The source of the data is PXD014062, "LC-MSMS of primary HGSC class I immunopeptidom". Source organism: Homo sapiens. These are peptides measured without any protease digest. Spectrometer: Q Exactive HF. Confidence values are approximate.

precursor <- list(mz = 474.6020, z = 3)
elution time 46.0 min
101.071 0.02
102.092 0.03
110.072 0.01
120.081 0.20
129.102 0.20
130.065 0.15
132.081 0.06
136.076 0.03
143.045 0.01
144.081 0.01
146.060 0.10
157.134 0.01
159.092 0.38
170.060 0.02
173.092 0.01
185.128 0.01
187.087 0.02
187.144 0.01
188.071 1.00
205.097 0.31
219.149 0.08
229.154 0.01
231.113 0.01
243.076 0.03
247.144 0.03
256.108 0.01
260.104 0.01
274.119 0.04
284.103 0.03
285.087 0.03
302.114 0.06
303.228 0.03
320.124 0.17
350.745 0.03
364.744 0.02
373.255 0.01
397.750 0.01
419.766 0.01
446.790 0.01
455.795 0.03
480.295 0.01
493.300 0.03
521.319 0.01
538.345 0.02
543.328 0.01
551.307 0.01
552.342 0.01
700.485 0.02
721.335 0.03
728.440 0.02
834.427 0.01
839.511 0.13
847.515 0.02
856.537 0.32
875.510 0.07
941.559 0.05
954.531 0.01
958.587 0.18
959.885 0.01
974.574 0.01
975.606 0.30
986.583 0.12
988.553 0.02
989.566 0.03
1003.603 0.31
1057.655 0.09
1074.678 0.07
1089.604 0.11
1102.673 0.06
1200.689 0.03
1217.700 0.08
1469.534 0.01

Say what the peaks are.
205.10 -> y1+ +W, 320.12 -> y2+ +D, 364.74 -> b6++, 856.54 -> b7+ +Q, 1003.60 -> b8+ +F, 1102.67 -> b9+ +V, 1217.70 -> b10+ +D, 187.09 -> y1-H2O+, 302.11 -> y2-H2O+, 839.51 -> b7-NH3+, 419.77 -> b7-H2O++, 986.58 -> b8-NH3+, 493.30 -> b8-H2O++, 543.33 -> b9-NH3++, 975.61 -> a8+, 1074.68 -> a9+, 219.15 -> internal FV-CO, 247.14 -> internal FV, 101.07 -> imm(Q), 120.08 -> imm(F), 159.09 -> imm(W)

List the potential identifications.
KTKRTIQFVDW
Chance of being right: 99%

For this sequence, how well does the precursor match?
Since the calculated m/z is 474.6015, the error works out to +1.0 ppm.

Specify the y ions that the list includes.
y1 and y2.